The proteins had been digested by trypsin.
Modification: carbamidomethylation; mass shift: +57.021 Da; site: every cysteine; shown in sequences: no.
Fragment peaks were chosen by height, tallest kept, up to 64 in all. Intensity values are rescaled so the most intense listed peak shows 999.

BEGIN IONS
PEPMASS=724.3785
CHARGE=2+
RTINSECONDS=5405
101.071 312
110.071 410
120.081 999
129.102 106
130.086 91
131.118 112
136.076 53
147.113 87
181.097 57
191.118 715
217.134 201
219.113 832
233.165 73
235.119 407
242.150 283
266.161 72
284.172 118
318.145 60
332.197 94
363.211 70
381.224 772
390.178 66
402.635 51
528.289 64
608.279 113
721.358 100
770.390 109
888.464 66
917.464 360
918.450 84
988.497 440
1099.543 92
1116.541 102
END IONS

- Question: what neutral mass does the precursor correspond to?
  By the relation M = (m/z − 1.00728) × 2, M is 1446.742 Da.

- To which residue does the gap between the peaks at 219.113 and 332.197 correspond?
  Gap of 113.084 observed, consistent with residue mass 113.084 for leucine or isoleucine (L/I).

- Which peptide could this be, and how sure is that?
  #1 AFLQAFNQFPHK 99%

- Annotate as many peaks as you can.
  y1	147.113
y2	284.172
y3	381.224
y4	528.289
y6	770.390
y7	917.464
y8	988.497
y9	1116.541
b2	219.113
b3	332.197
y1-H2O	129.102
y1-NH3	130.086
y2-H2O	266.161
y3-H2O	363.211
y9-NH3	1099.543
a2	191.118
PH internal	235.119
LQ internal	242.150
FNQ internal	390.178
Imm-Q	101.071
Imm-H	110.071
Imm-F	120.081

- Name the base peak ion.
  Ion: Imm-F. m/z: 120.081. Corresponds to the immonium ion of phenylalanine.